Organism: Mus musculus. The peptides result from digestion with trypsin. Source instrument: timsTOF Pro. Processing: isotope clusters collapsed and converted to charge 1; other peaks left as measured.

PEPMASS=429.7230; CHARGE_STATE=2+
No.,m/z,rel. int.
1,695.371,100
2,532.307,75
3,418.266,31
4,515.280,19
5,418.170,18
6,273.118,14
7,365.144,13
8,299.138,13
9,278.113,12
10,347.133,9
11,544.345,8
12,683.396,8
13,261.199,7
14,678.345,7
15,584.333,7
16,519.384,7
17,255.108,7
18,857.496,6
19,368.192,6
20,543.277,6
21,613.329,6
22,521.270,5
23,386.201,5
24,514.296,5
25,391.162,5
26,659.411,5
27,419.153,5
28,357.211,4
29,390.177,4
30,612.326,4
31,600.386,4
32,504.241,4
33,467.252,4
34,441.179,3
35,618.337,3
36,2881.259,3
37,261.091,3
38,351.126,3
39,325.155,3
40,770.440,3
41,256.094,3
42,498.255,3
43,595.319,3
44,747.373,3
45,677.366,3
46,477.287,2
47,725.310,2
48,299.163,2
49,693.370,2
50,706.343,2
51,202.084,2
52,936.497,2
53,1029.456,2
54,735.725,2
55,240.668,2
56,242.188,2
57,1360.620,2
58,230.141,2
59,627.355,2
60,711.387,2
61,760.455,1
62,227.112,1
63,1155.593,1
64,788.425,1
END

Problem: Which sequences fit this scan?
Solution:
* YYNTAVK, 90%

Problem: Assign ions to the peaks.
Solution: 695.371 is y6, 532.307 is y5, 418.266 is y4, 515.280 is y5-17, 299.138 is a2, 278.113 is internal YN, 678.345 is y6-17, 386.201 is internal NTAV, 514.296 is y5-18, 441.179 is b3, 677.366 is y6-18

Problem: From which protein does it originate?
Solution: E3 ubiquitin-protein transferase MAEA (Maea, Q4VC33), residues 138 to 144.

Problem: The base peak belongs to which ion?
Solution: The ion y6 gives the peak at m/z 695.371; it corresponds to the last 6 residues (YNTAVK), charge 1+.